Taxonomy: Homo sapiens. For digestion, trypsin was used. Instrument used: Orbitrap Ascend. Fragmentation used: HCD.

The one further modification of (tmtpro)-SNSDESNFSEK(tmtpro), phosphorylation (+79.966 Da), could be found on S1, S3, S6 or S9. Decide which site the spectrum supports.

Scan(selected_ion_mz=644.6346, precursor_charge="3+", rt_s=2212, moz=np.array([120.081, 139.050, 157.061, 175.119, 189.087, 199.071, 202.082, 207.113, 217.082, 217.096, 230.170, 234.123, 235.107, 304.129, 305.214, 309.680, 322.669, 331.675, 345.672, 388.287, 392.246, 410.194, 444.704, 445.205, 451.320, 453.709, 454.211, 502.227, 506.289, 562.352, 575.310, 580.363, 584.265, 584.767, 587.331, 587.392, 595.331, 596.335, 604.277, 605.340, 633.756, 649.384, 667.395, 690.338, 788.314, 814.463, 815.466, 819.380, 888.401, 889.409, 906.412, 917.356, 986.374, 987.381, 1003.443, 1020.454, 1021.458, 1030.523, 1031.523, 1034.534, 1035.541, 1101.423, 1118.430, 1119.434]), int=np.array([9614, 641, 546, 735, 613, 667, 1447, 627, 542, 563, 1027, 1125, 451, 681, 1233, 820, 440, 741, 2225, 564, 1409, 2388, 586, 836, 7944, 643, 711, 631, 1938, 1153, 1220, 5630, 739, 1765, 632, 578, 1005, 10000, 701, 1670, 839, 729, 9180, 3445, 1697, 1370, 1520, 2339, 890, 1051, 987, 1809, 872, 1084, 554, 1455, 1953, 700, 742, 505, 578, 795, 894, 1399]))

The position is S3, as in (tmtpro)-SNS(ph)DESNFSEK(tmtpro). There is a fit between b1 at 392.246 and b2 at 506.289 and S3, and none between b1 at 392.246 and b2 at 506.289 and S1. Checked against b4 at 788.314 and b5 at 917.356: S3 fits, no fit for S6. Modification at S3 explains y3 at 667.395, b4 at 788.314 and b5 at 917.356; modification at S9 does not.

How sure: 0.99
Interpreted peaks: 120.081 = immonium F; 189.087 = int. ES-CO; 199.071 = int. ES-H2O; 202.082 = int. SN; 207.113 = int. FS-CO; 217.082 = int. ES; 217.096 = int. FS-H2O; 235.107 = int. FS; 305.214 = cleaved tag; 392.246 = b1; 451.320 = y1; 506.289 = b2; 562.352 = y2-H2O; 575.310 = b3-H3PO4; 580.363 = y2; 649.384 = y3-H2O; 667.395 = y3; 690.338 = b4-H3PO4; 788.314 = b4; 814.463 = y4; 819.380 = b5-H3PO4; 906.412 = b6-H3PO4; 917.356 = b5; 986.374 = b6-H2O; 987.381 = b6-H2O isotope; 1020.454 = b7-H3PO4; 1118.430 = b7